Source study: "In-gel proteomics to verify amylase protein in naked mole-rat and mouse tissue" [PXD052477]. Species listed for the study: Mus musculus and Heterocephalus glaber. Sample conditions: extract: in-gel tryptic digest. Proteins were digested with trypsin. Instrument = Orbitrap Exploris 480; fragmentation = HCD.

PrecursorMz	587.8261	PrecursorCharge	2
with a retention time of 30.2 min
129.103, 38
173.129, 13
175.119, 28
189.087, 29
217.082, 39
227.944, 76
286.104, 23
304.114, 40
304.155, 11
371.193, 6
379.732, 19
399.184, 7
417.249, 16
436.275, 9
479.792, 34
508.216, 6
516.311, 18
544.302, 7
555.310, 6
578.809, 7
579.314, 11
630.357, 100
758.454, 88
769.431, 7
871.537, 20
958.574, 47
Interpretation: SESLKNVLER
Confidence: 99%
Theoretical neutral mass: 1173.6354 Da
Mass error: +2.0 ppm
From protein: Phosphoglycerate mutase (Bpgm, G5BS20)
Location: 155-164
Order taken from the database: L8-E9
Peak labels:
y1: 175.119
a2: 189.087
b2: 217.082
b3-H2O: 286.104
b3: 304.114
b7-NH3 2+: 371.193
y6 2+: 379.732
b4-H2O: 399.184
y3: 417.249
y7 2+: 436.275
y8 2+: 479.792
y4: 516.311
y9 2+: 544.302
prec-H2O 2+: 578.809
prec-NH3 2+: 579.314
y5: 630.357
y6: 758.454
y7: 871.537
y8: 958.574